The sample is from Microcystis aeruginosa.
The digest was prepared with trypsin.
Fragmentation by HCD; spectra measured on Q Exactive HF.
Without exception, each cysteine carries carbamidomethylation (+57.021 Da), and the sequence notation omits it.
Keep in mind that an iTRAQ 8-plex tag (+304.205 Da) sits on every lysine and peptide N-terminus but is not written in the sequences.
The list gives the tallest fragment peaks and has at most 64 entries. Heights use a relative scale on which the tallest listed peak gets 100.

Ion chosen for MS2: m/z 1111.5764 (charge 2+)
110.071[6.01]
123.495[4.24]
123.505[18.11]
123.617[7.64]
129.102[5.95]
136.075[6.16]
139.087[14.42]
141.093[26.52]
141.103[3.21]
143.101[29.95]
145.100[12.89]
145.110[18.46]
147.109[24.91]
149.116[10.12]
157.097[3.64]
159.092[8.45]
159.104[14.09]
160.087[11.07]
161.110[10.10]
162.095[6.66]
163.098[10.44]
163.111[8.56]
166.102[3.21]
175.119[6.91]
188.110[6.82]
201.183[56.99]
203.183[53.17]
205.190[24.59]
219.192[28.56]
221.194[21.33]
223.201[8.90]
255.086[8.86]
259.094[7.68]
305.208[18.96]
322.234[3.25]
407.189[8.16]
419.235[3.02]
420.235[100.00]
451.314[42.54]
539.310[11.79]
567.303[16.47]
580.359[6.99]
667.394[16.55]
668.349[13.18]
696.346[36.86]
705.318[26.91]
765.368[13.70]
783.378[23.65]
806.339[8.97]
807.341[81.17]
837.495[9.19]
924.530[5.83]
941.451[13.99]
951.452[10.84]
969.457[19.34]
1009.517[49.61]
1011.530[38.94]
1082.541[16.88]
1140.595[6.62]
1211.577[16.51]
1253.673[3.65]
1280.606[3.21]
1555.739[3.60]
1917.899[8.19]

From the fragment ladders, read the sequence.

With a charge of 2+, the precursor at m/z 1111.5764 amounts to 2221.138 Da as a neutral molecule.

y ladder, read from the C-terminal end, beginning with water plus a proton (19.018):
y1 451.314: +432.296 = K(+304.21)
y2 580.359: +129.045 = E
y3 667.394: +87.035 = S
y5 837.495: +170.101 = a gap, perhaps A + V, or G + L/I
y6 924.530: +87.035 = S
y8 1140.595: +216.065 = a gap, perhaps D + T, or E + S
y9 1253.673: +113.078 = L/I
Remainder from the last y ion to MH+: 968.47 = a gap of unknown composition

Here is the b series, read from the N-terminus and starting from a proton (1.007):
b1 420.235: +419.228 = D with the terminal +304.21
b2 567.303: +147.068 = F
b3 696.346: +129.043 = E
b4 783.378: +87.032 = S
b5 969.457: +186.079 = W
b6 1082.541: +113.084 = L/I
b7 1211.577: +129.036 = E
b 1555.739: +344.162 = a gap of unknown composition
From the last b ion to the whole peptide (MH+ - H2O): 648.40 = a gap of unknown composition

b 1211.577 plus y 924.530 differs from the neutral mass plus two protons by 87.05 = S

Result: DFESWLESS(170.101 Da)SEK, incomplete where a mass is shown. Each L may be isoleucine.

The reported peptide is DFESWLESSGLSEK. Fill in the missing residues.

Gap 170.101 -> GL (170.106)
Calculated mass 2221.136 Da; observed 2221.138 Da.

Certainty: 99%
What each peak is:
ion	m/z
immonium W	159.092
whole tag	305.208
b1	420.235
y1	451.314
a2	539.310
b2	567.303
y2	580.359
y3	667.394
a3	668.349
b3	696.346
b4-H2O	765.368
b4	783.378
y5	837.495
y6	924.530
b5-H2O	951.452
b5	969.457
b6	1082.541
y8	1140.595
b7	1211.577
y9	1253.673
b8-H2O	1280.606
b11	1555.739